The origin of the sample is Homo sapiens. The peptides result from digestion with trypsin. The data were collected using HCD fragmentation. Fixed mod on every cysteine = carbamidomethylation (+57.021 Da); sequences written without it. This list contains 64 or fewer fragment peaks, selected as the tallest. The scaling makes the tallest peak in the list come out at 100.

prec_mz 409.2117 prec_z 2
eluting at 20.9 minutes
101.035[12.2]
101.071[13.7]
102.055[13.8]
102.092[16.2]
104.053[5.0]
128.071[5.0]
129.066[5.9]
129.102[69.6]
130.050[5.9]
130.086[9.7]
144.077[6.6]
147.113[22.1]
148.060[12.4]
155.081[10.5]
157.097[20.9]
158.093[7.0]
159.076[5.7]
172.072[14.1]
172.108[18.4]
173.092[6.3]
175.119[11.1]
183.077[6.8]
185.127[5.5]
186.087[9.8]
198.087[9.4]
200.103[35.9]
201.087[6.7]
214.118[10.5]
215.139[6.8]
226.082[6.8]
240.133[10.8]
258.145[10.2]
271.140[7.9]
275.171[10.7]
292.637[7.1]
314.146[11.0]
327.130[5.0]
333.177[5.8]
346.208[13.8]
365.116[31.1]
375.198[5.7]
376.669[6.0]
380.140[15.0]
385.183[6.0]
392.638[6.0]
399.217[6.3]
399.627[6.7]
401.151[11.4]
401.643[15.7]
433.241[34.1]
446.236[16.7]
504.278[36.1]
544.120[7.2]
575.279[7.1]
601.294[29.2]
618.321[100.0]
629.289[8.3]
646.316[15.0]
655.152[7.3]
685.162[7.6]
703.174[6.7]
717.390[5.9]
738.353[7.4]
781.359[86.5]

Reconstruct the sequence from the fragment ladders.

The neutral mass of the precursor (m/z 409.2117, 2+) is 816.409 Da.

y-ion series, C-terminus onward, starting at 19.018 (water plus a proton):
y1 147.113: +128.095 = K
y2 275.171: +128.058 = Q
y3 346.208: +71.037 = A
y4 433.241: +87.033 = S
y5 504.278: +71.037 = A
y6 618.321: +114.043 = N
y7 717.390: +99.069 = V
Final y -> MH+: 100.03 = G with the terminal +43.01

Here is the b series, read from the N-terminus and starting from a proton (1.007):
b1 101.035: +100.028 = G with the terminal +43.01
b2 200.103: +99.068 = V
b3 314.146: +114.043 = N
b4 385.183: +71.037 = A

Result: (carb)-GVNASAQK, 816.409 Da (calculated).

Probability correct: 0.99
Matched peaks: y1 147.113, y2 275.171, y3 346.208, y4 433.241, y5 504.278, y6 618.321, y7 717.390, b1 101.035, b2 200.103, b3 314.146, b4 385.183, y1-H2O 129.102, y1-NH3 130.086, y2-NH3 258.145, y6-NH3 601.294, a2 172.108, imm(Q) 101.071